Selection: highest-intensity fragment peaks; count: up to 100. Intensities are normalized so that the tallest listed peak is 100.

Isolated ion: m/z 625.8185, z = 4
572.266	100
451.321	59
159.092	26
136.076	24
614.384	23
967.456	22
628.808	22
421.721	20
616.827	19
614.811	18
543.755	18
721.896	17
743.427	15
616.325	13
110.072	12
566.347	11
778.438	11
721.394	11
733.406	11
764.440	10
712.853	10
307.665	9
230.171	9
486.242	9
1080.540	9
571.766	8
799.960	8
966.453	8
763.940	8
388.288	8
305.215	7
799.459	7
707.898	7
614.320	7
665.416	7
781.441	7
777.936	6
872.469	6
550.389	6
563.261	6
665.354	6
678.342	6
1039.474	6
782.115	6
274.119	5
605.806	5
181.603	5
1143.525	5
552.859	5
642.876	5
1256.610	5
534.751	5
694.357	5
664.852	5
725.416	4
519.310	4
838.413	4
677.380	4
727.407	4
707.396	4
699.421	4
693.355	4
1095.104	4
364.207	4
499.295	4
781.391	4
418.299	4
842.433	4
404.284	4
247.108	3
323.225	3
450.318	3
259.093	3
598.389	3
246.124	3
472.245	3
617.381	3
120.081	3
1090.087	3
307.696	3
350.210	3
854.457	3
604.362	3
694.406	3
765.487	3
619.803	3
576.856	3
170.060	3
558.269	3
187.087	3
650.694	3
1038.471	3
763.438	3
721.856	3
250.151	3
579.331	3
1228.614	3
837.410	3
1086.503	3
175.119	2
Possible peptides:
1. [TMTpro]-GHDLN[Deamidated]EDGLVSWEEYK[TMTpro] - 99%
Chemical formula: C99[13C]14H168N22[15N]4O37; Intensity explained: 53%; Protein's organism: Mus musculus; Stretches of unproven order: G1-H2
Explained peaks: 110.072 imm(H), 136.076 imm(Y), 159.092 imm(W), 246.124 SW-CO internal, 250.151 b2 2+, 259.093 EE internal, 274.119 SW internal, 305.215 whole tag, 307.665 b3 2+, 307.696 y2 2+, 364.207 b4 2+, 421.721 b5 2+, 451.321 y1, 486.242 b6 2+, 499.295 b2, 534.751 b7-H2O 2+, 543.755 b7 2+, 563.261 b8-H2O 2+, 572.266 b8 2+, 614.320 b3, 614.384 y2, 619.803 b9-H2O 2+, 628.808 b9 2+, 678.342 b10 2+, 712.853 b11-H2O 2+, 721.856 b11 2+, 725.416 y3-H2O, 727.407 b4, 743.427 y3, 842.433 b5, 854.457 y4-H2O, 872.469 y4, 1086.503 b7, 1143.525 b8, 1228.614 a9, 1256.610 b9

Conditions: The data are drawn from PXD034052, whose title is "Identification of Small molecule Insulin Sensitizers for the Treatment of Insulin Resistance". The sample comes from Mus musculus. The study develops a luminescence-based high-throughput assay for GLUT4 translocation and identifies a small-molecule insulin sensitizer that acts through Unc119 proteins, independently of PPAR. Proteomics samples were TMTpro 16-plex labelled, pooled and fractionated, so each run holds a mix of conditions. The sample: multiplex: pooled TMTpro-16plex channels of mixed experimental conditions. Proteins were cut into peptides with trypsin. Fragmentation by HCD; spectra measured on Orbitrap Eclipse.